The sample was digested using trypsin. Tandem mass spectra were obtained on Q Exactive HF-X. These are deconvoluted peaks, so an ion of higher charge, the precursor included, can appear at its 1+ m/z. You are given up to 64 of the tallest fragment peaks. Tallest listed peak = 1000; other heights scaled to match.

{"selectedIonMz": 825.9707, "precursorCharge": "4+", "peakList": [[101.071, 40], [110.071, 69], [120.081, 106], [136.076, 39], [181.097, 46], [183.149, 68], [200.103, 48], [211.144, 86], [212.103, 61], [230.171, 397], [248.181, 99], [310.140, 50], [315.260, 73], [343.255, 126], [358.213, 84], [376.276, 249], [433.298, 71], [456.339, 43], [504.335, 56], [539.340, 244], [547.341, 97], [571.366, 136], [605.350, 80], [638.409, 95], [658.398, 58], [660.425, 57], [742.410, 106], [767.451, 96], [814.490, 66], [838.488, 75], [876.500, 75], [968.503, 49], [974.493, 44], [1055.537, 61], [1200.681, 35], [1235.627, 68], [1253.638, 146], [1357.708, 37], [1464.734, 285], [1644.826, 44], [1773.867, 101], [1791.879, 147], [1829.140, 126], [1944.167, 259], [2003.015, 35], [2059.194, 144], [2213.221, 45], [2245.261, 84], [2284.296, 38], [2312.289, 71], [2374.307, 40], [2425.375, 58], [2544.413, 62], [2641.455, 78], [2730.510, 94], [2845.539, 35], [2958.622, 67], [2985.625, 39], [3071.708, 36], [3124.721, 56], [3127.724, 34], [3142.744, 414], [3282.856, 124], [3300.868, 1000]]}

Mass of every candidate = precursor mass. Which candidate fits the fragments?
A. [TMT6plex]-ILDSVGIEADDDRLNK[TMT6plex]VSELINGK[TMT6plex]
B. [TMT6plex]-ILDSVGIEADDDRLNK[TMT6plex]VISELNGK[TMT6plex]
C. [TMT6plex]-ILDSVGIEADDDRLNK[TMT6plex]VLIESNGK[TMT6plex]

B, namely [TMT6plex]-ILDSVGIEADDDRLNK[TMT6plex]VISELNGK[TMT6plex]. b and y ions that find a matching peak: 22 for A, 24 for B and 22 for C.

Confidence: very high
Fragment assignments:
3300.87,p
230.17,intact tag
1944.17,y13
376.28,y1
2059.19,y14
571.37,b3
343.26,b1
1829.14,y12
547.34,y3
2730.51,y21
2245.26,y16
2641.46,b20
876.50,y6
315.26,a1
2312.29,b17
433.30,y2
2958.62,y23
814.49,b6
2544.41,y19
2425.38,b18
658.40,b4
660.43,y4
2213.22,b16
456.34,b2
2374.31,y17
2284.30,a17
1357.71,b11
2845.54,y22